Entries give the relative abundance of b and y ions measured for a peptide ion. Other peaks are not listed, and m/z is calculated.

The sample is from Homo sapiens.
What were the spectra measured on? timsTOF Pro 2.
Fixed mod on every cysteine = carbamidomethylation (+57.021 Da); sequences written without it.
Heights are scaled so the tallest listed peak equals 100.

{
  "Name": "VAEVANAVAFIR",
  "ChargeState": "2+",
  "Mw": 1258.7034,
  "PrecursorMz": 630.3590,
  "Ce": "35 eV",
  "mass": [300.155, 399.224, 435.271, 470.261, 506.309, 605.377, 676.414, 754.409, 790.457, 861.494, 960.562, 1089.605],
  "relInt": [41, 16, 50, 44, 40, 60, 50, 35, 58, 100, 18, 49],
  "ann": ["b3+", "b4+", "y3+", "b5+", "y4+", "y5+", "y6+", "b8+", "y7+", "y8+", "y9+", "y10+"]
}

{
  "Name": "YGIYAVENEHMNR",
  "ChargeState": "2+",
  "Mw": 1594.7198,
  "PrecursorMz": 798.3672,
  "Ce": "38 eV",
  "mass": [334.176, 420.202, 497.239, 557.261, 568.277, 686.304, 800.347, 929.389, 1028.458, 1039.473, 1099.495, 1176.532, 1262.558, 1421.615],
  "relInt": [67, 100, 96, 71, 36, 53, 97, 10, 68, 40, 24, 24, 47, 40],
  "ann": ["b3+", "y3+", "b4+", "y4+", "b5+", "y5+", "y6+", "y7+", "y8+", "b9+", "y9+", "b10+", "y10+", "b12+"]
}

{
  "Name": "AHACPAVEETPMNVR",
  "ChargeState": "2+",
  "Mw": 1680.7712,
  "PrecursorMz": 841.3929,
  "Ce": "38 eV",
  "mass": [209.103, 280.140, 440.171, 608.261, 616.324, 707.329, 717.371, 836.372, 846.414, 965.415, 975.456, 1074.525, 1145.562, 1242.615, 1473.682],
  "relInt": [63, 100, 80, 40, 32, 29, 62, 43, 34, 23, 25, 40, 20, 91, 65],
  "ann": ["b2+", "b3+", "b4+", "b6+", "y5+", "b7+", "y6+", "b8+", "y7+", "b9+", "y8+", "y9+", "y10+", "y11+", "y13+"]
}

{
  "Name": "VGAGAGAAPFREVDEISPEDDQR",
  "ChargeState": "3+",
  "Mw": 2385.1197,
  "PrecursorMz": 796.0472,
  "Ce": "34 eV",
  "mass": [228.134, 285.156, 303.178, 356.193, 380.167, 418.204, 423.683, 484.251, 533.231, 544.746, 555.289, 592.315, 602.260, 662.274, 714.349, 759.327, 770.891, 799.410, 814.407, 846.359, 916.427, 951.945, 959.443, 987.464, 1015.974, 1042.482, 1051.493, 1080.004, 1088.485, 1106.511, 1115.522, 1144.033, 1203.512],
  "relInt": [73, 47, 55, 92, 57, 39, 60, 35, 35, 55, 50, 15, 6, 6, 53, 49, 35, 43, 100, 80, 74, 35, 28, 51, 58, 60, 40, 40, 8, 14, 79, 65, 7],
  "ann": ["b3+", "b4+", "y2+", "b5+", "y6++", "y3+", "y7++", "b7+", "y4+", "y9++", "b8+", "b13++", "y10++", "y5+", "b15++", "y6+", "b16++", "b10+", "b17++", "y7+", "y15++", "y16++", "y8+", "y17++", "y18++", "b21++", "y19++", "y20++", "y9+", "b22++", "y21++", "y22++", "y10+"]
}

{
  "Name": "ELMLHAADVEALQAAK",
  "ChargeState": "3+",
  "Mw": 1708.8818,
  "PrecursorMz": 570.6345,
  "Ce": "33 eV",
  "mass": [289.187, 417.246, 530.330, 601.367, 612.323, 624.317, 695.354, 730.409, 734.385, 766.392, 881.419, 944.505, 980.487, 1015.542, 1086.579, 1109.530, 1180.567],
  "relInt": [46, 21, 64, 100, 81, 31, 15, 49, 32, 27, 16, 37, 25, 14, 40, 5, 24],
  "ann": ["y3+", "y4+", "y5+", "y6+", "y12++", "b5+", "b6+", "y7+", "y14++", "b7+", "b8+", "y9+", "b9+", "y10+", "y11+", "b10+", "b11+"]
}

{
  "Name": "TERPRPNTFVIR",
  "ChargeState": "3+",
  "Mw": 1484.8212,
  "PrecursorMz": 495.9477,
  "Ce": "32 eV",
  "mass": [320.680, 387.199, 387.271, 534.340, 550.322, 599.820, 635.388, 737.405, 749.430, 846.483, 1198.633],
  "relInt": [71, 50, 15, 40, 100, 59, 17, 45, 34, 29, 13],
  "ann": ["b5++", "b3+", "y3+", "y4+", "y9++", "b10++", "y5+", "b6+", "y6+", "y7+", "b10+"]
}

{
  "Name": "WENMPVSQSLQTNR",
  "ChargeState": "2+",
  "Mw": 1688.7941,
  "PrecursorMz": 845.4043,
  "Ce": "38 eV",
  "mass": [316.129, 390.210, 430.172, 518.268, 561.213, 718.384, 757.334, 846.443, 933.475, 1129.596, 1374.679],
  "relInt": [21, 73, 47, 44, 100, 51, 49, 38, 37, 56, 17],
  "ann": ["b2+", "y3+", "b3+", "y4+", "b4+", "y6+", "b6+", "y7+", "y8+", "y10+", "y12+"]
}

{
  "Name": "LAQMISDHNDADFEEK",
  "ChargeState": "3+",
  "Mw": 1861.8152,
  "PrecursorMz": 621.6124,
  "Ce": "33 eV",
  "mass": [276.155, 313.187, 405.198, 427.182, 444.228, 552.266, 552.733, 610.247, 644.344, 653.763, 656.285, 667.293, 710.305, 738.330, 775.825, 839.854, 853.357, 875.373, 896.429, 967.400, 1104.459, 1219.486, 1306.518, 1311.563, 1419.602],
  "relInt": [23, 87, 40, 49, 23, 20, 60, 32, 41, 100, 38, 4, 55, 39, 38, 53, 55, 27, 17, 54, 21, 19, 39, 22, 25],
  "ann": ["y2+", "b3+", "y3+", "y7++", "b4+", "y4+", "y9++", "y10++", "b6+", "y11++", "b12++", "y5+", "y12++", "y6+", "y13++", "y14++", "y7+", "y15++", "b8+", "y8+", "y9+", "y10+", "y11+", "b12+", "y12+"]
}

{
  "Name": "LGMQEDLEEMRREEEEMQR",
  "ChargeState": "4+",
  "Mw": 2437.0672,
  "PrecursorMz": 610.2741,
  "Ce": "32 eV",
  "mass": [434.218, 553.748, 821.346, 826.362, 1004.939],
  "relInt": [85, 94, 100, 94, 62],
  "ann": ["y3+", "y8++", "y6+", "y12++", "y15++"]
}

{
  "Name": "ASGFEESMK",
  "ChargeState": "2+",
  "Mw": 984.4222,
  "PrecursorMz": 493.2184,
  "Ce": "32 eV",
  "mass": [278.153, 365.185, 623.271, 827.360, 914.392],
  "relInt": [18, 39, 100, 90, 10],
  "ann": ["y2+", "y3+", "y5+", "y7+", "y8+"]
}

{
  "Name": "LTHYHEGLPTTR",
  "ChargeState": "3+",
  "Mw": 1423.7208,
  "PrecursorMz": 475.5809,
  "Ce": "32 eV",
  "mass": [237.637, 352.198, 377.214, 419.696, 474.267, 476.238, 515.261, 644.373, 652.320, 656.326, 773.415, 781.363, 838.384, 910.474, 951.468, 1073.537],
  "relInt": [100, 43, 42, 7, 53, 44, 22, 15, 58, 54, 24, 13, 7, 23, 20, 13],
  "ann": ["y4++", "b3+", "y3+", "b7++", "y4+", "b8++", "b4+", "y6+", "b5+", "y11++", "y7+", "b6+", "b7+", "y8+", "b8+", "y9+"]
}

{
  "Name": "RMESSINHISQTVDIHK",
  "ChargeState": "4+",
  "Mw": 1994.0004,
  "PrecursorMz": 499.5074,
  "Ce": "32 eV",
  "mass": [284.172, 288.149, 397.256, 417.191, 478.224, 504.223, 512.283, 578.282, 591.255, 611.351, 704.340, 712.399, 742.370, 818.383, 927.489, 955.441],
  "relInt": [86, 65, 36, 58, 100, 51, 47, 96, 86, 58, 92, 19, 54, 71, 44, 46],
  "ann": ["y2+", "b2+", "y3+", "b3+", "b8++", "b4+", "y4+", "b10++", "b5+", "y5+", "b6+", "y6+", "b13++", "b7+", "y8+", "b8+"]
}